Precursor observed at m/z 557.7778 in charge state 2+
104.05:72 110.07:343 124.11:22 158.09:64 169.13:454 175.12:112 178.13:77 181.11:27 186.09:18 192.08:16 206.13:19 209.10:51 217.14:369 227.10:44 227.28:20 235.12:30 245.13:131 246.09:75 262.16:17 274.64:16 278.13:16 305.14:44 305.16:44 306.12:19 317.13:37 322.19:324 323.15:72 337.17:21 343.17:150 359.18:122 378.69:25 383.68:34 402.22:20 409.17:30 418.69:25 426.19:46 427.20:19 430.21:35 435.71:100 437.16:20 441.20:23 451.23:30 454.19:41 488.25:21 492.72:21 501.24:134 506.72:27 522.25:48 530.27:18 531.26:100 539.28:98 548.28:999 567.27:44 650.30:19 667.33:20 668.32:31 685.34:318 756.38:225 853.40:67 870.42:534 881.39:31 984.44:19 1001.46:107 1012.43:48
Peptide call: LMNAHPEFR
Chance of being right: 99%
Runners-up: none close
PTMs: none; Elemental formula: C49H75N15O13S; Calculated monoisotopic mass: 1113.5389 Da; Precursor mass error: +1.9 ppm; Share of listed intensity explained: 82%; Neutral mass: 1113.541 Da; Order taken from the database: none
Marked peaks: 175.12 y1; 322.19 y2; 451.23 y3; 548.28 y4; 274.64 y4^2+; 685.34 y5; 343.17 y5^2+; 756.38 y6; 378.69 y6^2+; 870.42 y7; 435.71 y7^2+; 1001.46 y8; 501.24 y8^2+; 245.13 b2; 359.18 b3; 430.21 b4; 567.27 b5; 158.09 y1-NH3; 305.16 y2-NH3; 530.27 y4-H2O; 531.26 y4-NH3; 667.33 y5-H2O; 668.32 y5-NH3; 853.40 y7-NH3; 427.20 y7-NH3^2+; 984.44 y8-NH3; 492.72 y8-NH3^2+; 217.14 a2; 402.22 a4; 539.28 a5; 181.11 internal AH-CO; 186.09 internal NA; 209.10 internal AH; 227.10 internal PE; 235.12 internal HP; 246.09 internal MN; 317.13 internal MNA; 323.15 internal NAH; 454.19 internal MNAH; 104.05 immonium M; 110.07 immonium H

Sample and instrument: For digestion, trypsin was used. Fragmentation: HCD.